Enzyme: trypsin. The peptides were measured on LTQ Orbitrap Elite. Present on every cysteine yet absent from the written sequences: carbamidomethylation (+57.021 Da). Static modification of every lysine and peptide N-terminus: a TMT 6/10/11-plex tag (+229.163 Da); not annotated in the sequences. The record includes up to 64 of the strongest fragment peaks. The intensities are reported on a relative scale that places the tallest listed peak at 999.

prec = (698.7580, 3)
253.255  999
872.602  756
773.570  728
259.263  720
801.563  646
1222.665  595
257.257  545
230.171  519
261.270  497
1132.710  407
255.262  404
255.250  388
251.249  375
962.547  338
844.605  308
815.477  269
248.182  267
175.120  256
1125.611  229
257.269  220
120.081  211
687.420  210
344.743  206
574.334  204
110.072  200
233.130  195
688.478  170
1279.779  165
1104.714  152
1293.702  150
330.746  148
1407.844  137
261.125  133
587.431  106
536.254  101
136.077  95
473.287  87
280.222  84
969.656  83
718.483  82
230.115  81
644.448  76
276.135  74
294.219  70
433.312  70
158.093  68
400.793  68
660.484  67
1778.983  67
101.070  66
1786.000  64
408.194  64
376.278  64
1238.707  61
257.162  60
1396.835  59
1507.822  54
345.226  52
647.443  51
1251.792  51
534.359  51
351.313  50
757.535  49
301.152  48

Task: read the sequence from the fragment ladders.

The precursor is at m/z 698.7580, its charge is 3+, and its neutral mass is 2093.252 Da.

We read the y series from the C-terminus, starting from water plus a proton (19.018):
y1 175.120: +156.102 = R
y3 345.226: +170.106 = a mass that would fit A + V, or G + L/I
y4 473.287: +128.061 = Q
y5 574.334: +101.047 = T
y6 687.420: +113.086 = L/I
y7 815.477: +128.057 = Q
y8 962.547: +147.070 = F
y9 1125.611: +163.064 = Y
y10 1222.665: +97.054 = P
y11 1293.702: +71.037 = A
y13 1507.822: +214.120 = a mass that would fit L/I + T
How far from the last y ion to MH+? 586.44 = K(+229.16) with the terminal +229.16

The b series is read from the N-terminus and starts from a proton (1.007):
b1 587.431: +586.424 = K(+229.16) with the terminal +229.16
b2 688.478: +101.047 = T
b3 801.563: +113.085 = L/I
b4 872.602: +71.039 = A
b5 969.656: +97.054 = P
b6 1132.710: +163.054 = Y
b7 1279.779: +147.069 = F
b8 1407.844: +128.065 = Q

These singly charged ions give only part of the sequence: KTLAPYFQLTQ(170.106 Da)R. L = Leu or Ile.

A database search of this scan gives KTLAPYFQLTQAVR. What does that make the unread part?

170.106 Da is AV, whose residues add up to 170.106.
Total: 2093.240 Da calculated, 2093.252 Da from the precursor.

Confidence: 99%
Peak assignments:
101.07 imm Q
120.08 imm F
136.08 imm Y
158.09 y1-NH3
175.12 y1
230.12 int(TQ)
230.17 whole tag
233.13 int(PY-CO)
257.16 y2-NH3
261.13 int(PY)
276.14 int(FQ)
294.22 b1²⁺
301.15 int(TQA)
344.74 b2²⁺
345.23 y3
408.19 int(PYF)
473.29 y4
536.25 int(PYFQ)
574.33 y5
587.43 b1
660.48 a2
687.42 y6
688.48 b2
773.57 a3
801.56 b3
815.48 y7
844.61 a4
872.60 b4
962.55 y8
969.66 b5
1125.61 y9
1132.71 b6
1222.67 y10
1251.79 a7
1279.78 b7
1293.70 y11
1407.84 b8
1507.82 y13